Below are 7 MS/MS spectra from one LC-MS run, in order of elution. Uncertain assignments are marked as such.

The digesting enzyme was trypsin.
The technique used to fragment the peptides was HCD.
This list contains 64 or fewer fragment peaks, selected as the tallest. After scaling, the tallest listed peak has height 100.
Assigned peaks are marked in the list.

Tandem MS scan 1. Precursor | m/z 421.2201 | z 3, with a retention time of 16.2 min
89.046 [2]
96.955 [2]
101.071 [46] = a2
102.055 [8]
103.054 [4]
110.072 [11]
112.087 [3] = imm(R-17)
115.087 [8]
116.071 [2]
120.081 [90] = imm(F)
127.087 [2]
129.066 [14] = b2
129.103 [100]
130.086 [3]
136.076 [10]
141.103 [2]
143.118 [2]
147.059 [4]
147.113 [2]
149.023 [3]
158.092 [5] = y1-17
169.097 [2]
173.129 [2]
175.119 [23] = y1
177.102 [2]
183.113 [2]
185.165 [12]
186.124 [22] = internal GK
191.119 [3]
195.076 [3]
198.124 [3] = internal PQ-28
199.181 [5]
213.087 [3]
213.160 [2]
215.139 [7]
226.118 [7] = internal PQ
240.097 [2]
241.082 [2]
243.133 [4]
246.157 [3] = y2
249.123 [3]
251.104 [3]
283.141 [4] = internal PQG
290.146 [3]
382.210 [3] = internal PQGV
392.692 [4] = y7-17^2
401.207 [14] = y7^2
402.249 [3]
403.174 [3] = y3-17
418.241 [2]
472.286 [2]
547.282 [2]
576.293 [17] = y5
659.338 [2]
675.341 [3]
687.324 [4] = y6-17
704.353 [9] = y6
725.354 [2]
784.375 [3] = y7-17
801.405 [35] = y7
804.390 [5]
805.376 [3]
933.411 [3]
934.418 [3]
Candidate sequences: {"GAFGKPQGVC(+71.04)AR": "75%"}
Observed mass: 1260.638 Da

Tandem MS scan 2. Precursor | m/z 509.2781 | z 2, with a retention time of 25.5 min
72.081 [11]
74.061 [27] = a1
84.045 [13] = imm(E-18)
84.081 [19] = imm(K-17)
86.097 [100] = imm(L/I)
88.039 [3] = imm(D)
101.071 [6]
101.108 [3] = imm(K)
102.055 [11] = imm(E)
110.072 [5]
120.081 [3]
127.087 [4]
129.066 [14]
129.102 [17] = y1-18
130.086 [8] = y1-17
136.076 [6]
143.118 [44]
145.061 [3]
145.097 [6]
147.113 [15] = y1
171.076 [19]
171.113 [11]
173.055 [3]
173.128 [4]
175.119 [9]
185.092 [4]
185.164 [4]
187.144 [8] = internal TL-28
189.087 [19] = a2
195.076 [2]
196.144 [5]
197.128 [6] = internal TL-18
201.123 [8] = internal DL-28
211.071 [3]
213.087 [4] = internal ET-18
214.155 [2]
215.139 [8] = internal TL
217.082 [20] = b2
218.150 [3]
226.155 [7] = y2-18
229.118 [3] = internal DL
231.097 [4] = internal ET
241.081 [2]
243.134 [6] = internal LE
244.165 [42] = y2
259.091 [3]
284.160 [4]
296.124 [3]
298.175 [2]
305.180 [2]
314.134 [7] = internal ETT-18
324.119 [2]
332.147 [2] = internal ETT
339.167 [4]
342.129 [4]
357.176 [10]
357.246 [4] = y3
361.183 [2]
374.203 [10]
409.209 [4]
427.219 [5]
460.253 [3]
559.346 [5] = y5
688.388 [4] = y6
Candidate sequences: {"TDLETTLPK": "99%"}
Modified residues: none | Theoretical neutral mass: 1016.5390 Da | Observed mass: 1016.542 Da

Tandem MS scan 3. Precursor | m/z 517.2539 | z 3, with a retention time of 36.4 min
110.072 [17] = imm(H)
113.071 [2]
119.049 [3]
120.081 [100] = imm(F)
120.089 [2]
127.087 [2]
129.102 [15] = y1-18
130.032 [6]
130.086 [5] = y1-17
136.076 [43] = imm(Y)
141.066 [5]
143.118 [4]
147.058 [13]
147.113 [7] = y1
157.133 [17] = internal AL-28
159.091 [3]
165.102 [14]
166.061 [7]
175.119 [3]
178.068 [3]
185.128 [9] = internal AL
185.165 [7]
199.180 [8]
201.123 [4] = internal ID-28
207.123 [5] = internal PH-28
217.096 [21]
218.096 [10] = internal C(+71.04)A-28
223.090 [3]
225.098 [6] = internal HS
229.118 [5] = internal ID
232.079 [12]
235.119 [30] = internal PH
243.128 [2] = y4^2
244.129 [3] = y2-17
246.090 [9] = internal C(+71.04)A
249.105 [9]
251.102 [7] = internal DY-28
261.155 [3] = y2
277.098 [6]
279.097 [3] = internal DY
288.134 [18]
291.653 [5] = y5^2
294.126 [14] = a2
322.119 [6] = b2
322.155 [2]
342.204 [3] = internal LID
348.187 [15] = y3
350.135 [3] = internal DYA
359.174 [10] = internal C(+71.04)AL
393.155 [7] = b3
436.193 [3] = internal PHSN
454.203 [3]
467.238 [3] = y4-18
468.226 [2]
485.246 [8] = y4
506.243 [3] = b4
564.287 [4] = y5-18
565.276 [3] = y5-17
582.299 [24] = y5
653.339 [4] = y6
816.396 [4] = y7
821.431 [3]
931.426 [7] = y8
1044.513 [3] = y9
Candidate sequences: {"FC(+71.04)ALIDYAPHSNK": "75%"}
Observed mass: 1548.740 Da

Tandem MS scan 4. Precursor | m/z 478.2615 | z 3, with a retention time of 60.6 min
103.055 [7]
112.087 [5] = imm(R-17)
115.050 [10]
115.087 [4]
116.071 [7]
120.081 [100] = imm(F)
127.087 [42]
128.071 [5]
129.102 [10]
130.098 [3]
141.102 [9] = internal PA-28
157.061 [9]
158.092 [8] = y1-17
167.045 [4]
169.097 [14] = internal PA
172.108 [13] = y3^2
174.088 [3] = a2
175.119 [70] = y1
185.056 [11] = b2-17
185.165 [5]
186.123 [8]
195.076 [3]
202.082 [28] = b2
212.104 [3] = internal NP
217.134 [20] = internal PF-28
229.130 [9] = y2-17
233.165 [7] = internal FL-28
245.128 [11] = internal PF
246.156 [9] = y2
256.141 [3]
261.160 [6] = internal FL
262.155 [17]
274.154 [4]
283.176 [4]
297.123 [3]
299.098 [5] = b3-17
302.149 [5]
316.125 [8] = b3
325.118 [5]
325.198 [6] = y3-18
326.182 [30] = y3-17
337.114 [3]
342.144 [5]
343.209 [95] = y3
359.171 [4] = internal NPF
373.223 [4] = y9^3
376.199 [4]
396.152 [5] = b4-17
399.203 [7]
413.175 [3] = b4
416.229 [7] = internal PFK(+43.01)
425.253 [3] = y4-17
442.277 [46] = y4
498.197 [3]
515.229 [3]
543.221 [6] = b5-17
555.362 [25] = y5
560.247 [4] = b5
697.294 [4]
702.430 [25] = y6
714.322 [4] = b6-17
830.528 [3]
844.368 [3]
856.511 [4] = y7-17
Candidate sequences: {"SNNPFK(+43.01)FLVPAR": "90%"}
Modified residues: carbamylation on K6 | Theoretical neutral mass: 1431.7623 Da | Observed mass: 1431.763 Da

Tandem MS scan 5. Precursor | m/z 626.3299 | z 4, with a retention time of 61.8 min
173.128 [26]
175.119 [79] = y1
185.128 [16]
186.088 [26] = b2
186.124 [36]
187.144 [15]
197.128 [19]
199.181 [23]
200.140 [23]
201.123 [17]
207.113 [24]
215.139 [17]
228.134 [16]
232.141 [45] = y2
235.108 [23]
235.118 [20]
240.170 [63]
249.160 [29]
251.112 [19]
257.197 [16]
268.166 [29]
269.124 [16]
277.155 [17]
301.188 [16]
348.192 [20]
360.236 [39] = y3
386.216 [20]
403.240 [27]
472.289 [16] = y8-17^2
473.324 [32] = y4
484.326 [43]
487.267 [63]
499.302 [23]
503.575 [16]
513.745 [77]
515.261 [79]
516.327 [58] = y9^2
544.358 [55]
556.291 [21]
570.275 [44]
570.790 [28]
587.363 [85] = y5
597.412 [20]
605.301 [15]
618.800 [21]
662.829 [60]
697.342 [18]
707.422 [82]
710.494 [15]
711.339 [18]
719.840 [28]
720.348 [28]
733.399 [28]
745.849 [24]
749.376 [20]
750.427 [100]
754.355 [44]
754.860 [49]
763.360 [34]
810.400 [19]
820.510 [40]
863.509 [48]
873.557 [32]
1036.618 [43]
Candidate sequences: {"ANAFLSPHHYDSEAILFNIKGR with an M+2 precursor": "70%"}
Observed mass: 2501.290 Da (M+2 peak)

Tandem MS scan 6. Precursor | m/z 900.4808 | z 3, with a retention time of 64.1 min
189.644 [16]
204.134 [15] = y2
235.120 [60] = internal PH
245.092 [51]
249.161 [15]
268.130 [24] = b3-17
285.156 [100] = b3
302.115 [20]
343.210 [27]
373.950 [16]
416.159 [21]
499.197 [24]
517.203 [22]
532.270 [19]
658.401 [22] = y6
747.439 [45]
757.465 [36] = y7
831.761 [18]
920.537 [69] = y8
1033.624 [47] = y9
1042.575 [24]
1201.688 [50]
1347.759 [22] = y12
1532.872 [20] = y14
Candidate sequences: {"NGIYAPHWNINANSLLYVIRGQGK with an M+1 precursor": "90%"}
Modified residues: none | Theoretical neutral mass: 2697.4140 Da | Observed mass: 2698.421 Da (M+1 peak)

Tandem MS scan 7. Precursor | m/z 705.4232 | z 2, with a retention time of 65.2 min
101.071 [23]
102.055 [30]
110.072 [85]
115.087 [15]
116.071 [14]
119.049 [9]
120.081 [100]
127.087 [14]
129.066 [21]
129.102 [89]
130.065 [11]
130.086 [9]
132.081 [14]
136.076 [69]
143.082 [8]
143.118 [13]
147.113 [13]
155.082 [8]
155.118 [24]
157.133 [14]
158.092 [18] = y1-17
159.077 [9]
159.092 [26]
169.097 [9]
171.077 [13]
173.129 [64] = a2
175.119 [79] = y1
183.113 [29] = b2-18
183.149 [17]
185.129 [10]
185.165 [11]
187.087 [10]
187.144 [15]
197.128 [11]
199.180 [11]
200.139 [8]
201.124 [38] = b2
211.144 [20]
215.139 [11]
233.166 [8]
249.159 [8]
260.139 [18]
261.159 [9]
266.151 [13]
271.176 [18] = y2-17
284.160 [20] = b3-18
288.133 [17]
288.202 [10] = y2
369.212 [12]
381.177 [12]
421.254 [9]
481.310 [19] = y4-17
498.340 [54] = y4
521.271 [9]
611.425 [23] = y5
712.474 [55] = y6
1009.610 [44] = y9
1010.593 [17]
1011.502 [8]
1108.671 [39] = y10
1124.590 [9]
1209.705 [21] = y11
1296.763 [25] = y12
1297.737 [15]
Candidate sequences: {"ISTVN(-17.03)SLTLPILR": "70%"}
Observed mass: 1408.832 Da